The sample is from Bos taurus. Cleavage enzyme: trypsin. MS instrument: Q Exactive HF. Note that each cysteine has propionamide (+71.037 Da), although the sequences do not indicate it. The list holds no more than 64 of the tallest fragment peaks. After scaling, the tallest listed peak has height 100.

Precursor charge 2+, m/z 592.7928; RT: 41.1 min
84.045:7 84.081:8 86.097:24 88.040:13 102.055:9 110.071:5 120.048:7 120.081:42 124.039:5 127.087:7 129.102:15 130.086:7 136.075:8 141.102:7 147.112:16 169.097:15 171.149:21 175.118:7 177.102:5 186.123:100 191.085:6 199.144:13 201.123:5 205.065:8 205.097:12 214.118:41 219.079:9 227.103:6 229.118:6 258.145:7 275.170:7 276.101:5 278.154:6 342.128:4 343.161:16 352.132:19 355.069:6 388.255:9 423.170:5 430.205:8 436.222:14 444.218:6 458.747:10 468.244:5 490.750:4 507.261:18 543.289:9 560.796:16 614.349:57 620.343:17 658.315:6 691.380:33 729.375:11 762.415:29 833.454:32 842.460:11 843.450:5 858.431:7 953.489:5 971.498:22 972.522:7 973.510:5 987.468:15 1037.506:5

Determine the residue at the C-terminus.
Lysine (K).

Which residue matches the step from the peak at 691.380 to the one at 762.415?
Delta = 71.035; match: alanine (A) (residue mass 71.037).

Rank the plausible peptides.
FGM(+15.99)AAALAGTMK
Conf.: very high
Next best: nothing close

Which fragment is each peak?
{"120.08": "imm. F", "214.12": "AAA internal", "691.38": "y7", "833.45": "y9", "762.42": "y8", "86.10": "imm. L/I", "352.13": "b3", "507.26": "y5", "620.34": "y6", "147.11": "y1", "560.80": "p-CH4SO(2+)", "129.10": "y1-H2O", "436.22": "y4", "205.10": "b2", "458.75": "y10-CH4SO(2+)", "84.08": "imm. K-NH3", "430.21": "b5-CH4SO", "130.09": "y1-NH3", "278.15": "y2", "276.10": "GM(+15.99)A internal", "423.17": "b4", "1037.51": "y11", "177.10": "a2", "973.51": "y11-CH4SO", "490.75": "y10(2+)"}